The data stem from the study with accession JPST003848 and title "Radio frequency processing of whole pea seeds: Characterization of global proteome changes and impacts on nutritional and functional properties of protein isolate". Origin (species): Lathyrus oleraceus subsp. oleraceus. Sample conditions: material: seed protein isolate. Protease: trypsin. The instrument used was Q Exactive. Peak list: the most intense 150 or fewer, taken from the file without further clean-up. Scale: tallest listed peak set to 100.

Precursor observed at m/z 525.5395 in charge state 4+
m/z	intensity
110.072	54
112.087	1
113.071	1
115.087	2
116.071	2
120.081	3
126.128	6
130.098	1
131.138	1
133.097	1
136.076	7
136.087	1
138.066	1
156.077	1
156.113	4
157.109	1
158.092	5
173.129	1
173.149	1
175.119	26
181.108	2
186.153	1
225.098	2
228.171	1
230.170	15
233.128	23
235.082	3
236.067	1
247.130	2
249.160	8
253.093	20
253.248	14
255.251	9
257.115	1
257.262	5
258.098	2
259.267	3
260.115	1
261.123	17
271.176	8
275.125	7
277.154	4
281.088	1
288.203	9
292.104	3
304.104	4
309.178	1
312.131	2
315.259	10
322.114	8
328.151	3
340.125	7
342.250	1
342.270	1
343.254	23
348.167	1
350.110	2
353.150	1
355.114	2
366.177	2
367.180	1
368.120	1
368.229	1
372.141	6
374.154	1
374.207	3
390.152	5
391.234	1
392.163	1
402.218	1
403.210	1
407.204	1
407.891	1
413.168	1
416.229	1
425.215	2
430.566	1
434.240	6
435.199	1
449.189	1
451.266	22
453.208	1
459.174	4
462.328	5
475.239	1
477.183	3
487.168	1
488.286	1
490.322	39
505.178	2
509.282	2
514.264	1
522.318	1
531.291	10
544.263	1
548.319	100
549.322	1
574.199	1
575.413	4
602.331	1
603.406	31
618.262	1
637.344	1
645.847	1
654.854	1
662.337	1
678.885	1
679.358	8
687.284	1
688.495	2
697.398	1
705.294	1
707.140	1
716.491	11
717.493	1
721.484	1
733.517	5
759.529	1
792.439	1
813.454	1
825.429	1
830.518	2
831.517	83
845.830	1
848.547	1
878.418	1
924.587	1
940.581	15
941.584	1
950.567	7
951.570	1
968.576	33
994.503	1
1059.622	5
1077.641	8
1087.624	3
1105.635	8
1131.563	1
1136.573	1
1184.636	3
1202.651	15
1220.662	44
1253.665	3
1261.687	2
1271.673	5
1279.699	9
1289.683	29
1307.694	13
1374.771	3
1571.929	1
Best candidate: (+229.16)-LFLLDHHDSIMPYLR (leaning, 80%); alternatively (+229.16)-LFILDHHDSLMPYLR (doubtful, 20%)
These differ only by I and L, which have the same mass.
Matched peaks (top candidate):
Imm-H 110.072
Imm-R-NH3 112.087
Imm-F 120.081
reporter ion 126.128
reporter ion 131.138
Imm-Y 136.076
y1-H2O 157.109
y1-NH3 158.092
y1 175.119
int. DH-CO 225.098
whole tag 230.170
int. PY-CO 233.128
int. HH-CO 247.130
int. YL-CO 249.160
int. DH 253.093
int. PY 261.123
y2-NH3 271.176
int. HH 275.125
int. YL 277.154
y2 288.203
a1 315.259
int. HDS-H2O 322.114
int. HDS 340.125
b1 343.254
int. LDH 366.177
int. LDH isotope 367.180
int. PYL 374.207
int. DHH 390.152
int. MPY 392.163
y13 4+ 403.210
y3-NH3 434.240
y3 451.266
int. HDSI 453.208
a2 462.328
int. HHDS 477.183
b2 490.322
int. DHHD 505.178
y4-NH3 531.291
y4 548.319
y4 isotope 549.322
a3 575.413
b3 603.406
y5-NH3 662.337
y5 679.358
a4 688.495
b4 716.491
b4 isotope 717.493
y6 792.439
b5 831.517
a6 940.581
a6 isotope 941.584
b6-H2O 950.567
b6-H2O isotope 951.570
b6 968.576
y8 994.503
a7 1077.641
b7-H2O 1087.624
b7 1105.635
y9 1131.563
b8-H2O 1202.651
b8 1220.662
a9 1279.699
b9-H2O 1289.683
b9 1307.694